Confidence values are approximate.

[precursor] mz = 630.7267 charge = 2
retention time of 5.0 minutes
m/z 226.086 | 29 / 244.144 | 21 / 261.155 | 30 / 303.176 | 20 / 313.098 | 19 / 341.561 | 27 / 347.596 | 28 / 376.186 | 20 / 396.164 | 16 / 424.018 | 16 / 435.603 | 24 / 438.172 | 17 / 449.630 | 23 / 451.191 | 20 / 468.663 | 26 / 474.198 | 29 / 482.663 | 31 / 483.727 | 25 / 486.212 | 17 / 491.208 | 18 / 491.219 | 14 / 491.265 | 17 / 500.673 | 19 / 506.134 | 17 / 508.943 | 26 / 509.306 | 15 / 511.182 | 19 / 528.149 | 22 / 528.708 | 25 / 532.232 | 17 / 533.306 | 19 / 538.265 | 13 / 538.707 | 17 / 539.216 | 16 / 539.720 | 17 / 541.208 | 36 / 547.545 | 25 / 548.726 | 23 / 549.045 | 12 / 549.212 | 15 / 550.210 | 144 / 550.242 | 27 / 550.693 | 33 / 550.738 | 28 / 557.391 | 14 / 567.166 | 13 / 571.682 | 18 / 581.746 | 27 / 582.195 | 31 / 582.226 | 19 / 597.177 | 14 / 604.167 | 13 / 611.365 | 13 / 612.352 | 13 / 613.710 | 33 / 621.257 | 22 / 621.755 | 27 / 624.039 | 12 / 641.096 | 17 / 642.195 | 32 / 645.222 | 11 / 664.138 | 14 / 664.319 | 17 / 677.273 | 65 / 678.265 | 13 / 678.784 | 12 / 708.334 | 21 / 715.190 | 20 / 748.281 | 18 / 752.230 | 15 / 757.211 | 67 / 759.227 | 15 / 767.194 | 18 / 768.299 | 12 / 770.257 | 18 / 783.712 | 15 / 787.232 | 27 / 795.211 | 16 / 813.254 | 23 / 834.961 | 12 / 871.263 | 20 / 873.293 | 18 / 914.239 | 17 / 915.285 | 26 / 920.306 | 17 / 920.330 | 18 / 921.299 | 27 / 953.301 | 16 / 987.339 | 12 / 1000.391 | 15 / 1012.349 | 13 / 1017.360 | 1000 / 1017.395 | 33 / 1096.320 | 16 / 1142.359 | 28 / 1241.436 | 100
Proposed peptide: ENPY(ph)GEDDNK - 0.99
Mods: phosphorylation on Y4; Calculated monoisotopic mass: 1259.4343 Da; Error: +3.6 ppm; Share of listed intensity explained: 41%; Cleavages seen: 6 of 9; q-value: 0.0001; Source protein: Integrator complex subunit 14 (INTS14, Q96SY0); Protein positions: 377-386; Taxon: Homo sapiens; Order not shown by the fragments: E1-N2, G5-E6, N9-K10
Fragment annotation:
226.086	b2-18
261.155	y2
376.186	y3
491.208	y4
500.673	y8-17(2+)
581.746	prec-98(2+)
677.273	y6
752.230	b6-18
757.211	int(PY(ph)GEDD)
920.306	y7
1017.360	y8
1096.320	b9-18

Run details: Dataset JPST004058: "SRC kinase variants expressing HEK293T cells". Taxonomy: Homo sapiens. Conditions of this sample: strain: HEK293T; material: cell lysate; extract: TiO2 phosphopeptide enrichment. Cleaved with trypsin.